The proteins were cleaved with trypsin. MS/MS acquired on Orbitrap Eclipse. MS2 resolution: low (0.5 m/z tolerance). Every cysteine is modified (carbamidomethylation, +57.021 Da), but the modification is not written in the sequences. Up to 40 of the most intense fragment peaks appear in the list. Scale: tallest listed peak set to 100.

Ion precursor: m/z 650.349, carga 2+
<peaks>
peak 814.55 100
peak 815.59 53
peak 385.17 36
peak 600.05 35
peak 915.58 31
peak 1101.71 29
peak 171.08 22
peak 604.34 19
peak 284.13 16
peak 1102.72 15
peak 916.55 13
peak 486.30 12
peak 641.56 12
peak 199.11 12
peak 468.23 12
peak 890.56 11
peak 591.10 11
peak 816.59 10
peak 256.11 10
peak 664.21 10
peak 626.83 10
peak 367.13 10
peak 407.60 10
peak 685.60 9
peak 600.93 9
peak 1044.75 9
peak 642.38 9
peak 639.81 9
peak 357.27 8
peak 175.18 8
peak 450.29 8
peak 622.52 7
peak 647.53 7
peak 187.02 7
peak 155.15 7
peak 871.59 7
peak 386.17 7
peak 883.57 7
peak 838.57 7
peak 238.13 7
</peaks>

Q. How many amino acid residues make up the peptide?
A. The peptide is 13 residues long.

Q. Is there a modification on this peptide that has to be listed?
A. Negative.

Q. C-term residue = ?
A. Arginine, written R.

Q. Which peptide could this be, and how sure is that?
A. TPGETPLSAASLR, probability 99%

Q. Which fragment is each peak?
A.
175.18  y1 +R
604.34  y6
814.55  y8 +PL
915.58  y9 +T
1044.75  y10 +E
1101.71  y11 +G
600.05  y12++ +P
199.11  b2 +TP
256.11  b3 +G
385.17  b4 +E
486.30  b5 +T
238.13  b3-H2O
367.13  b4-H2O
468.23  b5-H2O
171.08  a2
357.27  y3-H2O or a4
641.56  prec-H2O++
386.17  b4 iso1
815.59  y8 iso1
916.55  y9 iso1
1102.72  y11 iso1

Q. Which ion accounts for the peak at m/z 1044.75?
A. m/z 1044.75 represents y10, namely the last 10 residues (ETPLSAASLR), charge 1+.